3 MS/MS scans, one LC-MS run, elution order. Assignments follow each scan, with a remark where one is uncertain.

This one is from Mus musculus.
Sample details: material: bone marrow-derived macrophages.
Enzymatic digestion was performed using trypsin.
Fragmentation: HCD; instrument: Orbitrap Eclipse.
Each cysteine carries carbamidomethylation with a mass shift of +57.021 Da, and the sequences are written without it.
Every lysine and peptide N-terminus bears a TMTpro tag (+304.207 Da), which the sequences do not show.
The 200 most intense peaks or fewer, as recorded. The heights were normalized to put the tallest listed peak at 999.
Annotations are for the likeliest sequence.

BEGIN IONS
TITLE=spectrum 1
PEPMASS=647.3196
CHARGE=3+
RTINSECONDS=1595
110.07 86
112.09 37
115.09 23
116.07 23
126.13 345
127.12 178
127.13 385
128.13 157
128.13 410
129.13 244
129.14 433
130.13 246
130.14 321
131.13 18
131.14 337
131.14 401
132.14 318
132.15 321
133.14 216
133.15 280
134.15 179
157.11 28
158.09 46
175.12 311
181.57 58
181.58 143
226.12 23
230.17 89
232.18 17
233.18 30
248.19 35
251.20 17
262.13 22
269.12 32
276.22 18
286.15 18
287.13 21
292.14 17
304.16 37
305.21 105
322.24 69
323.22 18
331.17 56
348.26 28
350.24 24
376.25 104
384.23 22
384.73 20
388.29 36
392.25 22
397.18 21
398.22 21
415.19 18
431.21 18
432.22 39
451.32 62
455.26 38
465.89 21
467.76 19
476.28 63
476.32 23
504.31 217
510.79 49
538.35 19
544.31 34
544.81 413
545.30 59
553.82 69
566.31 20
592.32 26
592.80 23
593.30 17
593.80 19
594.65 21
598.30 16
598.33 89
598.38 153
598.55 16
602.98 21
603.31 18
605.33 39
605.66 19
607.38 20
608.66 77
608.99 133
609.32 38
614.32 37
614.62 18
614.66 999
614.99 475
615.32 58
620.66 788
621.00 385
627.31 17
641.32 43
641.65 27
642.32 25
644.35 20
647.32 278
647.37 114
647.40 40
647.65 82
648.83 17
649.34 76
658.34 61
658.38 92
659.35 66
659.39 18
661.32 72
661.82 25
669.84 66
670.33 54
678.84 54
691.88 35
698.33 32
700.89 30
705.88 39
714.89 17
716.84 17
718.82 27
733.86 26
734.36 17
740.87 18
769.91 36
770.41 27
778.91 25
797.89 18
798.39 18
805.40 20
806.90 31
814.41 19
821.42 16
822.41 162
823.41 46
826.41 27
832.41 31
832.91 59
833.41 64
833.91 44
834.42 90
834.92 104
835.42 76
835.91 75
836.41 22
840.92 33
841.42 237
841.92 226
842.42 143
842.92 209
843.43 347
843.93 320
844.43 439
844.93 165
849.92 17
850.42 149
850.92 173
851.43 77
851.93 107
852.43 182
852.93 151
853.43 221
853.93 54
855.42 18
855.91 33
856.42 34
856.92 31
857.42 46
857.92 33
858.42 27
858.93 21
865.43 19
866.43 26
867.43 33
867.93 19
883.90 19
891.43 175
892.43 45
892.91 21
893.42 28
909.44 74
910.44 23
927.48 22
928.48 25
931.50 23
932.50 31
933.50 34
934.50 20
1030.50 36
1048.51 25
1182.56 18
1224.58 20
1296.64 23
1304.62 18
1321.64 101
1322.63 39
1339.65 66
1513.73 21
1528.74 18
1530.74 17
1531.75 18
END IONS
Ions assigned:
175.12  y1
304.16  y2
432.22  y3
545.30  y4
659.35  y5
822.41  y6
718.82  y11^2+
376.25  b1
504.31  b2
658.38  b4
398.22  b5^2+
476.28  b6^2+
698.33  b9^2+
157.11  y1-18
158.09  y1-17
286.15  y2-18
287.13  y2-17
415.19  y3-17
891.43  y7-98
592.80  y9-98^2+
669.84  y11-98^2+
733.86  y12-98^2+
467.76  b6-17^2+
510.79  b7-98^2+
592.32  b8-98^2+
649.34  b9-98^2+
705.88  b10-98^2+
769.91  b11-98^2+
348.26  a1
476.32  a2
614.66  precursor-98^3+
647.32  precursor^3+
292.14  internal PGH
110.07  imm(H)
112.09  imm(R-17)
305.21  cleaved tag
126.13  reporter
127.12  reporter
127.13  reporter
128.13  reporter
128.13  reporter
129.13  reporter
129.14  reporter
130.13  reporter
130.14  reporter
131.13  reporter
131.14  reporter
131.14  reporter
132.14  reporter
132.15  reporter
133.14  reporter
133.15  reporter
134.15  reporter
593.30  y9-98^2+ isotope
593.80  y9-98^2+ 2nd isotope
614.99  precursor-98^3+ isotope
647.65  precursor^3+ isotope
659.39  b4 isotope
670.33  y11-98^2+ isotope
734.36  y12-98^2+ isotope
770.41  b11-98^2+ isotope
823.41  y6 isotope
892.43  y7-98 isotope
Assignment: AQPGHRS[Phospho]YNLQER
Reliability: near certain, 99%
Mass error: -0.8 ppm
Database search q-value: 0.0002
Protein match: Anion exchange protein 2 (Slc4a2, P13808)

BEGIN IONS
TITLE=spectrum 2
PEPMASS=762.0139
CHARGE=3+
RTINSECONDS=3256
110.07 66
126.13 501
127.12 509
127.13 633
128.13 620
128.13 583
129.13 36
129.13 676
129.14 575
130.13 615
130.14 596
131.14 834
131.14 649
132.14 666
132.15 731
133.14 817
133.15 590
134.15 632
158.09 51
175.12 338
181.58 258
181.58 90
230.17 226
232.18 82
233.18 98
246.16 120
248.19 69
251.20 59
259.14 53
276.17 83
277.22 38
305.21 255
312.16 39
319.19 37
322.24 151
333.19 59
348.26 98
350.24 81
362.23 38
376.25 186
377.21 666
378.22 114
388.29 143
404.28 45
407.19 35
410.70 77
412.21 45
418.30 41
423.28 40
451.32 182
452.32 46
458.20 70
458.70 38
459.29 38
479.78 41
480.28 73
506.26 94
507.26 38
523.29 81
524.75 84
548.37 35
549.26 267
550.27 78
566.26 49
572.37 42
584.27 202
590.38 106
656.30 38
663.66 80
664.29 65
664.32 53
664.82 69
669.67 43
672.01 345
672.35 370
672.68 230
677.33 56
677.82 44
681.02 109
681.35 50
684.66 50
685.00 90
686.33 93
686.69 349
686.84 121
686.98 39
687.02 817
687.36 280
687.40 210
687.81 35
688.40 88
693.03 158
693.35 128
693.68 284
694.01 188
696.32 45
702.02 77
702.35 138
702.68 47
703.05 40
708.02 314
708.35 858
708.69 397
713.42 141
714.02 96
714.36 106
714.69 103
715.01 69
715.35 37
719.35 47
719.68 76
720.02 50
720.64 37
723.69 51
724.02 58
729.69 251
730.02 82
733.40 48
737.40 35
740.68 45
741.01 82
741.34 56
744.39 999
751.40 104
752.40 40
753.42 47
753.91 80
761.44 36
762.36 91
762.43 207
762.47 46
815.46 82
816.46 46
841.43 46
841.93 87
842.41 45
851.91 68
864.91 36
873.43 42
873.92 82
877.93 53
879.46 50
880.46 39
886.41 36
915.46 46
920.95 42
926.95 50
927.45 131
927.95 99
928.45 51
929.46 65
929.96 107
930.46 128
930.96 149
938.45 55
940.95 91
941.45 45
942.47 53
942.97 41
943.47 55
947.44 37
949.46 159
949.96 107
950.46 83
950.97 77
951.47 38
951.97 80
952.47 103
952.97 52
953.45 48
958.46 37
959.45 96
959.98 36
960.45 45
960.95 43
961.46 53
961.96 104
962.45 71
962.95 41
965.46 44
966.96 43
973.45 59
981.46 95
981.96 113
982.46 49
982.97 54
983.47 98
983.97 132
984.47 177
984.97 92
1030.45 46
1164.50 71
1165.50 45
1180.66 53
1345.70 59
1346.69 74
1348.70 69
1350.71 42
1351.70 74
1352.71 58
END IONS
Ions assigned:
175.12  y1
276.17  y2
377.21  y3
549.26  y5
664.29  y6
410.70  y7^2+
376.25  b1
523.29  b2
751.40  b4
879.46  b5
158.09  y1-17
259.14  y2-17
459.29  b2-64
572.37  b3-64
687.40  b4-64
815.46  b5-64
348.26  a1
740.68  precursor-64^3+
305.21  cleaved tag
126.13  reporter
127.12  reporter
127.13  reporter
128.13  reporter
128.13  reporter
129.13  reporter
129.13  reporter
129.14  reporter
130.13  reporter
130.14  reporter
131.14  reporter
131.14  reporter
132.14  reporter
132.15  reporter
133.14  reporter
133.15  reporter
134.15  reporter
378.22  y3 isotope
550.27  y5 isotope
688.40  b4-64 isotope
741.01  precursor-64^3+ isotope
741.34  precursor-64^3+ 2nd isotope
752.40  b4 isotope
816.46  b5-64 isotope
880.46  b5 isotope
Assignment: AM[Oxidation]LDQLM[Oxidation]GTS[Phospho]RDGDTTR
Reliability: likely, 75%
Competing matches: AM[Oxidation]LDQLM[Oxidation]GT[Phospho]SRDGDTTR [long shot, 25%]
Same sequence; the site is what is uncertain.
Protein match: Putative RNA-binding protein Luc7-like 2 (Luc7l2, Q7TNC4)

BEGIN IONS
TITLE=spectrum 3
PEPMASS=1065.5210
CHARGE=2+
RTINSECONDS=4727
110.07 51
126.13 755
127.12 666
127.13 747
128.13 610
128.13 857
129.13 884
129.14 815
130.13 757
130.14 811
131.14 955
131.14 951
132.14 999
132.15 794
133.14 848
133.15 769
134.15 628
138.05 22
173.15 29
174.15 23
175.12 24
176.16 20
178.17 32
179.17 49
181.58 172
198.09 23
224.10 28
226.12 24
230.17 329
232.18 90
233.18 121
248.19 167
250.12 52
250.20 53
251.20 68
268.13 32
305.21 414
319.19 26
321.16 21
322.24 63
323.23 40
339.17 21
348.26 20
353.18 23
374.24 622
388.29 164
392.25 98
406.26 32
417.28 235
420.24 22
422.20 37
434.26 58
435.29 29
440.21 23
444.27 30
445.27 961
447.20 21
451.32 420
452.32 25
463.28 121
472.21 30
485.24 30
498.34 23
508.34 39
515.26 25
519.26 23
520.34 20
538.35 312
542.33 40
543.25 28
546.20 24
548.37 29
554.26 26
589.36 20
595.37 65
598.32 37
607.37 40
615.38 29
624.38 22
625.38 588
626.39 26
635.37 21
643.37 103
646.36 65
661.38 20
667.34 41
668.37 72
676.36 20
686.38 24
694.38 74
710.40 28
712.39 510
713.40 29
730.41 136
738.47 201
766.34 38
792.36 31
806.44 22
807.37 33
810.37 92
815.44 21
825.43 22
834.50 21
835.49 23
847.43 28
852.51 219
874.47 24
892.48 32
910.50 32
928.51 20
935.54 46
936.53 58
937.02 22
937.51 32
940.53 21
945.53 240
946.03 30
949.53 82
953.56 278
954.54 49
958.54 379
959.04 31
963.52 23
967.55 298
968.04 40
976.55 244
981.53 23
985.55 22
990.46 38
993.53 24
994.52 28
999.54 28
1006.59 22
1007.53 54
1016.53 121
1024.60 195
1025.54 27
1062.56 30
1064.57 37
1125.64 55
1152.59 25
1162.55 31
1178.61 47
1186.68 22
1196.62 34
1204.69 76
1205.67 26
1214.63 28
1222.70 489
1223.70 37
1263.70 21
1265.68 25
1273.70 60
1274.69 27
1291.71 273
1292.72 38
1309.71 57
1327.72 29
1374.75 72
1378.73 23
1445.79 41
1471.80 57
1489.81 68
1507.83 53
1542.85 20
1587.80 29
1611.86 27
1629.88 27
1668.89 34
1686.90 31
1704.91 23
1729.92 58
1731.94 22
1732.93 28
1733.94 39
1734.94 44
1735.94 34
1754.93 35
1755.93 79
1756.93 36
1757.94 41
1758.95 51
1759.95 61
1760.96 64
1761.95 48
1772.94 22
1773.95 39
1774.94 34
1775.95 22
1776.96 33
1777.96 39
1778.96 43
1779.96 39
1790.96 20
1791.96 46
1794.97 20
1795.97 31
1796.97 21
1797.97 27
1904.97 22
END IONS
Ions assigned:
451.32  y1
538.35  y2
625.38  y3
738.47  y4
852.51  y5
953.56  y6
1024.60  y7
1125.64  y8
1222.70  y9
1587.80  y12
472.21  b1
543.25  b2
520.34  y2-18
607.37  y3-18
834.50  y5-18
835.49  y5-17
935.54  y6-18
936.53  y6-17
1006.59  y7-18
1204.69  y9-18
1205.67  y9-17
1291.71  y10-98
646.36  y10-98^2+
1489.81  y12-98
445.27  b2-98
542.33  b3-98
643.37  b4-98
810.37  b5-98
515.26  a2
1016.53  precursor-98^2+
485.24  internal PTATN
598.32  internal PTATNI
305.21  cleaved tag
126.13  reporter
127.12  reporter
127.13  reporter
128.13  reporter
128.13  reporter
129.13  reporter
129.14  reporter
130.13  reporter
130.14  reporter
131.14  reporter
131.14  reporter
132.14  reporter
132.15  reporter
133.14  reporter
133.15  reporter
134.15  reporter
452.32  y1 isotope
626.39  y3 isotope
1223.70  y9 isotope
1292.72  y10-98 isotope
Assignment: S[Phospho]APTS[Phospho]PTATNISSK
Reliability: near certain, 98%
Mass error: -1.4 ppm
Protein match: Inactive tyrosine-protein kinase PEAK1 (Peak1, Q69Z38)